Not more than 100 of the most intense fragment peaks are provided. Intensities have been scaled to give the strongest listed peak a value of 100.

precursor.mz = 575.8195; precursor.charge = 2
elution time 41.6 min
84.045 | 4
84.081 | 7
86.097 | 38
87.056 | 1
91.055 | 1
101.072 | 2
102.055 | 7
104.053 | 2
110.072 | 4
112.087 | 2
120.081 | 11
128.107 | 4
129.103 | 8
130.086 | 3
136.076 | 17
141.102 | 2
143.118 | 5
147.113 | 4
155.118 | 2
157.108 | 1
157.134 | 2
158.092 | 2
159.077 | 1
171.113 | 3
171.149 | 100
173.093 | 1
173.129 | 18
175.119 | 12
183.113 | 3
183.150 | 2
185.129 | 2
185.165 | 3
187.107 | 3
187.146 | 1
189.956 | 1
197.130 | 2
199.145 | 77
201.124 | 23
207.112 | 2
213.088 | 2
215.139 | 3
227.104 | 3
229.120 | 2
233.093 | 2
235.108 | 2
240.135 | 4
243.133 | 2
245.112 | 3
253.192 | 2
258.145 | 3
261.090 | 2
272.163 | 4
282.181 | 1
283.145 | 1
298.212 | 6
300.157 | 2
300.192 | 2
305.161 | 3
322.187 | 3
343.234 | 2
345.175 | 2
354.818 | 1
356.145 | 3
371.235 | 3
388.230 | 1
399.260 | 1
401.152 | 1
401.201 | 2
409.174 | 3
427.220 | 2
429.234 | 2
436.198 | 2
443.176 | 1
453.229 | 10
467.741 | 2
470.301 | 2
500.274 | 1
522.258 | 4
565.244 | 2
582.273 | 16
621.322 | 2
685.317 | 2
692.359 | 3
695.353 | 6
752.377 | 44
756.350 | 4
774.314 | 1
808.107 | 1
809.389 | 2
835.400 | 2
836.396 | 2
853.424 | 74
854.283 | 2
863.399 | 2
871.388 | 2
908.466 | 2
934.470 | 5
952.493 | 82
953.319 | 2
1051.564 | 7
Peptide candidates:
- VVVTGIEMFR, 0.99
Mods: none | Formula: C52H87N13O14S | Theoretical neutral mass: 1149.6216 Da | Precursor error: +2.5 ppm | Cleavages seen: 9 of 9 | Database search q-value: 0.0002 | From protein: Elongation factor Tu (tuf, B0MHF0) | Organism: Anaerostipes caccae | Observed mass: 1149.624 Da | Stretches of unproven order: none
Assigned peaks:
m/z 84.045: E-H2O immonium
m/z 86.097: L/I immonium
m/z 102.055: E immonium
m/z 104.053: M immonium
m/z 112.087: R-NH3 immonium
m/z 120.081: F immonium
m/z 143.118: int. GI-CO
m/z 157.108: y1-H2O
m/z 158.092: y1-NH3
m/z 159.077: int. TG
m/z 171.113: int. GI
m/z 171.149: a2
m/z 173.129: int. VT-CO
m/z 175.119: y1
m/z 183.113: int. VT-H2O
m/z 199.145: b2
m/z 201.124: int. VT
m/z 215.139: int. IE-CO
m/z 240.135: int. VTG-H2O
m/z 243.133: int. IE
m/z 258.145: int. VTG
m/z 261.090: int. EM
m/z 272.163: int. TGI
m/z 282.181: int. VVT-H2O
m/z 298.212: b3
m/z 300.157: int. GIE
m/z 300.192: int. VVT
m/z 305.161: y2-NH3
m/z 322.187: y2
m/z 399.260: b4
m/z 401.201: int. TGIE
m/z 427.220: y7 2+
m/z 436.198: y3-NH3
m/z 453.229: y3
m/z 467.741: y8-H2O 2+
m/z 565.244: y4-NH3
m/z 582.273: y4
m/z 695.353: y5
m/z 752.377: y6
m/z 836.396: y7-NH3
m/z 853.424: y7
m/z 952.493: y8
m/z 1051.564: y9

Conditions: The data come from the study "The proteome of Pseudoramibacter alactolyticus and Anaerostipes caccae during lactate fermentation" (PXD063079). Organisms in this study: Anaerostipes caccae and Pseudoramibacter alactolyticus. Sample conditions: material: cells; time: mid-exponential phase. Digestion enzyme: trypsin. Acquired on Q Exactive with HCD.